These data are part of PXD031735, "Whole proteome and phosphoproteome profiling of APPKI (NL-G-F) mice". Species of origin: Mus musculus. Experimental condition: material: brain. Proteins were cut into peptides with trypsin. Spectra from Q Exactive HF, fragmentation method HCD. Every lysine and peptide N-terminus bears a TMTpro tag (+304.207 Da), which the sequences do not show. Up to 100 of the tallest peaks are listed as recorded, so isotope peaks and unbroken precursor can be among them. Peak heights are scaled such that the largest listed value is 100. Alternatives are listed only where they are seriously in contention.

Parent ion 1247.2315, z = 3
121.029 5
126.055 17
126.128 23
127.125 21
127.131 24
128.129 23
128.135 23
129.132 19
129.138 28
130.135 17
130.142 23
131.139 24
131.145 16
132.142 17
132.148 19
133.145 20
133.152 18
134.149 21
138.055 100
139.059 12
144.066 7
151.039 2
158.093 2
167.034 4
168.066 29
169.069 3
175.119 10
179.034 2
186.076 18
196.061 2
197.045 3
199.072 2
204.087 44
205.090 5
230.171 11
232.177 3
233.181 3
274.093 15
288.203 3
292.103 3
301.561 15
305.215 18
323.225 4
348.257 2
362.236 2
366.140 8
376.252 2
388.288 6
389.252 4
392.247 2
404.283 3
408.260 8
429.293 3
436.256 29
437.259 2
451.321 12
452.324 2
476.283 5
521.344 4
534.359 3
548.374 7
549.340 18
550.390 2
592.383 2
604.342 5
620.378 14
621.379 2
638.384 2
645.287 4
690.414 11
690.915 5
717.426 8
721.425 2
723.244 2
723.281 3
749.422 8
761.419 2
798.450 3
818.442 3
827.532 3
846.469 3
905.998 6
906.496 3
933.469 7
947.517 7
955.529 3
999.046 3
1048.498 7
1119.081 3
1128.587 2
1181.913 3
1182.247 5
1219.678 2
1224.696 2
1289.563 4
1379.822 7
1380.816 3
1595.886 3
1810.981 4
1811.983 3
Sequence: MLAES[Phospho]DDSGDEES[Phospho]VSQTDKTELQSTLR
Confidence: low, 55%
Competing matches: MLAES[Phospho]DDS[Phospho]GDEESVSQTDKTELQSTLR [low, 40%]
Organism: Mus musculus
Measured neutral mass: 3738.673 Da
Explained peaks (best match): 175.119 = y(1), 288.203 = y(2), 389.252 = y(3), 476.283 = y(4), 604.342 = y(5), 717.426 = y(6), 846.469 = y(7), 947.517 = y(8), 1379.822 = y(9), 690.414 = y(9)²⁺, 1595.886 = y(11), 798.450 = y(11)²⁺, 1810.981 = y(13), 905.998 = y(13)²⁺, 955.529 = y(14)²⁺, 436.256 = b(1), 549.340 = b(2), 620.378 = b(3), 749.422 = b(4), 158.093 = y(1)-NH3, 1119.081 = y(17)-H3PO4²⁺, 818.442 = b(5)-H3PO4, 933.469 = b(6)-H3PO4, 1048.498 = b(7)-H3PO4, 408.260 = a(1), 521.344 = a(2), 592.383 = a(3), 721.425 = a(4), 305.215 = tag ion, 126.128 = tag reporter, 127.125 = tag reporter, 127.131 = tag reporter, 128.129 = tag reporter, 128.135 = tag reporter, 129.132 = tag reporter, 129.138 = tag reporter, 130.135 = tag reporter, 130.142 = tag reporter, 131.139 = tag reporter, 131.145 = tag reporter, 132.142 = tag reporter, 132.148 = tag reporter, 133.145 = tag reporter, 133.152 = tag reporter, 134.149 = tag reporter, 437.259 = b(1) isotope, 621.379 = b(3) isotope, 690.915 = y(9)²⁺ isotope, 906.496 = y(13)²⁺ isotope, 1380.816 = y(9) isotope, 1811.983 = y(13) isotope